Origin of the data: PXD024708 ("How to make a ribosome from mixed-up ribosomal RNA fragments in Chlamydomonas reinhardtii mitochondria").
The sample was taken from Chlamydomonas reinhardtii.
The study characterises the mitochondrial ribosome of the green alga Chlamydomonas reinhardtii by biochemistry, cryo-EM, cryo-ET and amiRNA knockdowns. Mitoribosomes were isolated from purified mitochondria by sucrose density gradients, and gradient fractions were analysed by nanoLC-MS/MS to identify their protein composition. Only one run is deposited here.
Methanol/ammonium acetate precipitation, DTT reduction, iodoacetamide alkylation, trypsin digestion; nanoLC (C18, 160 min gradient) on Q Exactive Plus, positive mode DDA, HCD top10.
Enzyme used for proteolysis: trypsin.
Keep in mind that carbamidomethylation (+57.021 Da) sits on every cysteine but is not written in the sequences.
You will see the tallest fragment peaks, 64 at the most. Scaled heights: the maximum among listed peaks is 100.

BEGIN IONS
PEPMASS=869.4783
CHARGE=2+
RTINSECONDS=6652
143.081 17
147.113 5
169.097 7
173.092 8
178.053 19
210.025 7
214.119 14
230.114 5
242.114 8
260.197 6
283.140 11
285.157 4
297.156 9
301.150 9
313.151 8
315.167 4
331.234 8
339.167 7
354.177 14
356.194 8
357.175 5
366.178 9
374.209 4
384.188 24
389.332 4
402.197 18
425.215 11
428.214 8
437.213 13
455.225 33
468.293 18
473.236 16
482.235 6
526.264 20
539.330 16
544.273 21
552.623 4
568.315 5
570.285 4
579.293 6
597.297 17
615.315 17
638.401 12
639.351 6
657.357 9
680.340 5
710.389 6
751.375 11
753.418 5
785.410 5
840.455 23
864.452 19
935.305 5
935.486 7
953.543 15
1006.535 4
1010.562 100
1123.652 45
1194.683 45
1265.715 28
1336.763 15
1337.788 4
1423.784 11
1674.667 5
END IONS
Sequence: AAATSAAALGLSDVAHALK (confident, 99%)
Calculated monoisotopic mass: 1736.9421 Da
Precursor mass error: -0.0 ppm
Share of listed intensity explained: 70%
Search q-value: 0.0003
Neutral mass: 1736.942 Da
Order not shown by the fragments: none
Peak annotations: 143.08 b2; 147.11 y1; 173.09 internal-AT; 214.12 b3; 230.11 internal-SAA; 260.20 y2; 297.16 b4-H2O; 301.15 internal-SAAA; 315.17 b4; 331.23 y3; 384.19 b5-H2O; 402.20 b5; 455.23 b6-H2O; 468.29 y4; 473.24 b6; 526.26 b7-H2O; 539.33 y5; 544.27 b7; 597.30 b8-H2O; 615.32 b8; 638.40 y6; 710.39 b9-H2O; 753.42 y7; 785.41 b10; 840.46 y8; 953.54 y9; 1010.56 y10; 1123.65 y11; 1194.68 y12; 1265.72 y13; 1336.76 y14; 1423.78 y15